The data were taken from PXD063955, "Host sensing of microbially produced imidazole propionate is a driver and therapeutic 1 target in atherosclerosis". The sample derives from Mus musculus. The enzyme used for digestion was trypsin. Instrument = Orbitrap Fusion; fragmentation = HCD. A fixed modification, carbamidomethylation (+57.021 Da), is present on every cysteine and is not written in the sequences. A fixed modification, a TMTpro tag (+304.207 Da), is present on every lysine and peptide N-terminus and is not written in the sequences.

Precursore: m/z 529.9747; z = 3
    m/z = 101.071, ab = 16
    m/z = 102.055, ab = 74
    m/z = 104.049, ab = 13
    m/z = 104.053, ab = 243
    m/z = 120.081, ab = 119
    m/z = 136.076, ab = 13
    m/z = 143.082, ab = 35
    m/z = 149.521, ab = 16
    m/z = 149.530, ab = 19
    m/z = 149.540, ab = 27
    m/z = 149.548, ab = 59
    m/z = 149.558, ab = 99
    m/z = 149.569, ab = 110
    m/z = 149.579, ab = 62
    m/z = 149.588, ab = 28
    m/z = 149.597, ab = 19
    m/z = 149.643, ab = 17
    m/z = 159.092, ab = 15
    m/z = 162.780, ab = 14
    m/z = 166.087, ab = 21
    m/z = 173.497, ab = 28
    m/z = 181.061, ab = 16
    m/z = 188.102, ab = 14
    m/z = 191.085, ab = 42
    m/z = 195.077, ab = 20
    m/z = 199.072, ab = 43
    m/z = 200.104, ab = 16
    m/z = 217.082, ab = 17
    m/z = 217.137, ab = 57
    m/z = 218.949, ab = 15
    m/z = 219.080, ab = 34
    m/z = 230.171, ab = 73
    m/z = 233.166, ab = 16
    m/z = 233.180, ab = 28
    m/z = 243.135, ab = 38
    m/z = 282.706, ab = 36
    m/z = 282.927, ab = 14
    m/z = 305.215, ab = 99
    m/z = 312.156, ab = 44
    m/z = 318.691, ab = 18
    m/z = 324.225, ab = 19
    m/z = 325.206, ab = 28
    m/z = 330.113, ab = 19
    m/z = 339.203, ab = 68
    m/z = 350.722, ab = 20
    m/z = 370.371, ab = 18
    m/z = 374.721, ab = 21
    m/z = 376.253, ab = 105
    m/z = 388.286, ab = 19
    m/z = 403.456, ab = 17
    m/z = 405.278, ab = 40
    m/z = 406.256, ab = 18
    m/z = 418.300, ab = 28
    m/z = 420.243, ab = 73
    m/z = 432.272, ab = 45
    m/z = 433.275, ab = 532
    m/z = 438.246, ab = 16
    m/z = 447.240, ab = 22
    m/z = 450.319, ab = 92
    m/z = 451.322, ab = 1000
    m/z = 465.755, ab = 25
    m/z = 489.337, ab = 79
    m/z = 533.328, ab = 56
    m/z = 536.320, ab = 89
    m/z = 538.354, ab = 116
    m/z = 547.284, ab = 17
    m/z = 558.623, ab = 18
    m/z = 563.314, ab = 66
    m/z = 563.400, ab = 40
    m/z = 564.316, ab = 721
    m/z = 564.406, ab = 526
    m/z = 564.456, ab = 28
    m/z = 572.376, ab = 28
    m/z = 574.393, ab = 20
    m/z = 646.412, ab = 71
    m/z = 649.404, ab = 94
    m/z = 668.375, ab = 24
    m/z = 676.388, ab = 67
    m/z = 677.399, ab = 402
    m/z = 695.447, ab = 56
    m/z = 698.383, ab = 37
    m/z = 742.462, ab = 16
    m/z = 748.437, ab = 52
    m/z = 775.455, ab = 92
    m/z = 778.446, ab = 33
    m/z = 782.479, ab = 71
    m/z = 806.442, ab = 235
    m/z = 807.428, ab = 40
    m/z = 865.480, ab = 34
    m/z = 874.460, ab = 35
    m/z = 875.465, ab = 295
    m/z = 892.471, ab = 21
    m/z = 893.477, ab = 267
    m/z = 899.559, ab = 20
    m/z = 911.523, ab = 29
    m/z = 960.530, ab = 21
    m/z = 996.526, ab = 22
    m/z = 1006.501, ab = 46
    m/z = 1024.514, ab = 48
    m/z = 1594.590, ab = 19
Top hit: QMLESMIK (0.99)
Formula: C57[13C]14H124N12[15N]4O19S2
Monoisotopic mass: 1586.9021 Da
Precursor error: +0.1 ppm
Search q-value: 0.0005
Source protein: Pyruvate kinase PKM (Pkm, P52480)
Residues: 329-336
Species: Mus musculus
Termini: one end was not made by the enzyme
Order not fixed by the main ion series: none
Marked peaks:
m/z 451.322: y1
m/z 564.316: b2
m/z 433.275: b1
m/z 564.406: y2
m/z 677.399: b3
m/z 875.465: b5-H2O
m/z 893.477: b5
m/z 104.053: immonium M
m/z 806.442: b4
m/z 305.215: cleaved tag
m/z 649.404: a3
m/z 536.320: a2
m/z 102.055: immonium E
m/z 782.479: y4
m/z 695.447: y3
m/z 1024.514: b6
m/z 1006.501: b6-H2O
m/z 199.072: int(ES-H2O)
m/z 191.085: int(SM-CO)
m/z 405.278: a1
m/z 243.135: int(LE)
m/z 282.706: y2 2+
m/z 865.480: a5
m/z 219.080: int(SM)
m/z 778.446: a4
m/z 911.523: y5
m/z 996.526: a6
m/z 217.082: int(ES)
m/z 547.284: b2-NH3
m/z 101.071: immonium Q